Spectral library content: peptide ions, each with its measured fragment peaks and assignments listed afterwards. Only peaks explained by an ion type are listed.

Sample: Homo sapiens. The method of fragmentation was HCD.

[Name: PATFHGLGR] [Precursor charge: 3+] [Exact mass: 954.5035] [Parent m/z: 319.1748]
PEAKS
[110.07,0.556](imm(H)) [120.08,0.210](imm(F)) [141.10,0.159](a2) [145.10,0.051](int AT-CO) [158.09,0.050](y1-NH3)
[169.10,0.092](b2) [173.09,0.052](int AT) [175.12,0.094](y1) [195.09,0.030](int HG) [215.11,0.078](y2-NH3)
[232.14,0.077](y2) [252.13,0.074](b3-H2O) [257.14,0.053](int FH-CO) [270.16,0.564](y5²⁺) [277.64,0.056](b5²⁺)
[285.13,0.081](int FH) [343.69,0.159](y6²⁺) [345.22,0.109](y3) [385.22,0.060](y4-NH3) [386.18,0.034](int TFH)
[389.22,0.050](a4) [394.21,0.121](y7²⁺) [399.20,0.071](b4-H2O) [402.25,1.000](y4) [417.21,0.039](b4)
[420.73,0.064](y8-H2O²⁺) [429.73,0.211](y8²⁺) [522.28,0.022](y5-NH3) [539.30,0.421](y5) [686.37,0.170](y6)
Confidence in the match: 99%

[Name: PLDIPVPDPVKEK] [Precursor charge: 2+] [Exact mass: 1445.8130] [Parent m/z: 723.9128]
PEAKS
[102.06,0.036](imm(E)) [129.10,0.292](y1-H2O) [130.09,0.077](y1-NH3) [147.11,0.135](y1) [169.13,0.062](int PV-CO)
[183.15,0.252](a2) [197.13,0.104](int PV) [211.14,0.161](b2) [326.17,1.000](b3) [409.21,0.061](int PVPD)
[411.26,0.234](a4) [439.25,0.137](b4) [537.30,0.064](int PDPVK) [600.37,0.312](y5) [812.45,0.262](y7)
[1008.58,0.487](y9) [1121.65,0.034](y10) [1236.68,0.059](y11)
Confidence in the match: 99%

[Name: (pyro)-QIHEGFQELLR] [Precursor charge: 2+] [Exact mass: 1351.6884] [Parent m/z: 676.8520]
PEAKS
[110.07,1.000](imm(H)) [120.08,0.752](imm(F)) [175.12,0.369](y1) [197.13,0.078](a2) [207.11,0.081](b2-H2O)
[239.11,0.083](int HE-CO) [267.11,0.147](int HE) [288.20,0.076](y2) [334.19,0.270](a3) [362.18,0.837](b3)
[401.29,0.120](y3) [463.23,0.121](a4) [491.22,0.303](b4) [530.33,0.084](y4) [548.25,0.174](b5)
[564.79,0.412](y9²⁺) [658.39,0.161](y5) [667.85,0.147](prec-H2O²⁺) [695.31,0.082](b6) [862.48,0.983](y7)
[952.42,0.080](b8) [973.51,0.097](y8-H2O) [991.52,0.826](y8)
Confidence in the match: 99%

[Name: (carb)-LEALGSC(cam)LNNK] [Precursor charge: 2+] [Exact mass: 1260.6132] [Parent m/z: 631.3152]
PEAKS
[129.10,0.461](a1) [130.09,0.054](y1-NH3) [147.11,0.117](y1) [157.10,0.519](b1) [201.09,0.045](int EA)
[244.13,0.045](y2-NH3) [258.15,0.037](a2) [261.16,0.125](y2) [274.12,0.036](int C(cam)L) [286.14,1.000](b2)
[287.08,0.096](int GSC(cam)-H2O) [305.09,0.099](int GSC(cam)) [314.17,0.105](int EAL) [357.18,0.522](b3) [358.17,0.083](y3-NH3)
[375.20,0.206](y3) [418.18,0.063](int LGSC(cam)) [470.26,0.050](b4) [488.28,0.102](y4) [648.31,0.098](y5)
[735.34,0.133](y6) [775.34,0.094](y7-NH3) [792.37,0.661](y7) [905.45,0.203](y8) [976.49,0.152](y9)
[1105.53,0.054](y10)
Confidence in the match: 99%

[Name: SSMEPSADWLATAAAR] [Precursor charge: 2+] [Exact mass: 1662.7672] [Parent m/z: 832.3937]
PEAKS
[175.12,0.052](y1) [261.09,0.175](int ME) [288.10,0.231](b3-H2O) [306.11,0.088](b3) [317.19,0.046](y3)
[371.16,0.120](int PSAD) [388.23,0.059](y4) [407.16,0.053](a4) [417.15,0.045](b4-H2O) [435.16,0.101](b4)
[489.28,0.105](y5) [560.32,0.232](y6) [615.32,0.320](y12²⁺) [673.40,0.192](y7) [859.48,0.221](y8)
[974.51,0.168](y9) [1045.55,0.107](y10) [1132.58,0.131](y11) [1229.63,1.000](y12) [1358.68,0.064](y13)
Confidence in the match: 99%